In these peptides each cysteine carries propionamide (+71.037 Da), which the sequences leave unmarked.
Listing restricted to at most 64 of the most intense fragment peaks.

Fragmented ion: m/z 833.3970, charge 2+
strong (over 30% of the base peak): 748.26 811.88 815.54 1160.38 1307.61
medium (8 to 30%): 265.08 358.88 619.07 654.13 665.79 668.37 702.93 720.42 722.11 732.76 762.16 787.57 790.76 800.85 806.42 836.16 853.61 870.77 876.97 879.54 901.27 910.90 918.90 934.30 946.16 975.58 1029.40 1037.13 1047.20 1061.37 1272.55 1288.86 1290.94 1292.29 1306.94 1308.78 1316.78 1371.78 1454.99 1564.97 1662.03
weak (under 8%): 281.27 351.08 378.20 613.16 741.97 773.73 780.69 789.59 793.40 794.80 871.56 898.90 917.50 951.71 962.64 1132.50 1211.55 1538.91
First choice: GADDPDYTVIIMPMK
P(correct): 90%
Not ruled out: none found
PTMs: none
Matched intensity: 30%
Backbone bonds with an ion: 4 of 14
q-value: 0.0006
Source protein: Beta sliding clamp (dnaN, A0ABQ0ECB4)
Location: 358-372
Taxon: Desulfovibrio falkowii
Precursor neutral mass: 1664.779 Da
Ions assigned:
619.07	y5
1307.61	y11
654.13	y11++
358.88	b4
934.30	b9
1047.20	b10 +I
1160.38	b11 +I
702.93	y12-H2O++
1029.40	b10-H2O
1132.50	a11
1308.78	y11 iso1

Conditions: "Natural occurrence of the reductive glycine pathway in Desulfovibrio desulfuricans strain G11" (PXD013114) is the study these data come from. The sample comes from Desulfovibrio falkowii. Protein digestion was performed with trypsin. For these measurements the instrument was LTQ Orbitrap and fragmentation was done by CID. Expect fragment mass errors of up to 0.5 m/z.